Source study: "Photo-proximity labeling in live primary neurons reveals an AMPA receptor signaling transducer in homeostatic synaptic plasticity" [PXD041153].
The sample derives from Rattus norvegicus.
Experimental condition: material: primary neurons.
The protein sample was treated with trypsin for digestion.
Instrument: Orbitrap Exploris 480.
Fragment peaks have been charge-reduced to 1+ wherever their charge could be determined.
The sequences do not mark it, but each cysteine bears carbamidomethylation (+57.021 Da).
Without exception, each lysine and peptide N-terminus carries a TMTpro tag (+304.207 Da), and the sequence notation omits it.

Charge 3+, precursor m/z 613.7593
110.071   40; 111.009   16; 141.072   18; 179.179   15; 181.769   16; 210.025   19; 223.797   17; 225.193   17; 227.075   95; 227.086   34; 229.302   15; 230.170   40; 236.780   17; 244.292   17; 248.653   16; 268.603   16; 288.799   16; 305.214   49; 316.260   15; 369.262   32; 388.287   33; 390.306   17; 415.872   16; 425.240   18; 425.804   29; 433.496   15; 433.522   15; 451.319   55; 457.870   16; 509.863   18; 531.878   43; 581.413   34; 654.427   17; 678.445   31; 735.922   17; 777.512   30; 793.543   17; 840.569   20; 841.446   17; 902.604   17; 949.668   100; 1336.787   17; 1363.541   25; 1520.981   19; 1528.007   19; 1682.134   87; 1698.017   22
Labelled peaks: b3 = 949.668, y1 = 451.319, tag ion = 305.214, b4^2 = 531.878, b5^2 = 581.413, b1^2 = 369.262, y3 = 678.445, y4 = 777.512, b2^2 = 425.804
Best hit: KLVLVLNK
Estimated probability: 99%
Modified residues: only the fixed ones; Chemical formula: C68[13C]21H158N14[15N]6O19; Monoisotopic mass: 1838.2539 Da; Mass error: +1.2 ppm; Share of listed intensity explained: 31%; Bond coverage: 6 of 7; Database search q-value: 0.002; Measured neutral mass: 1838.256 Da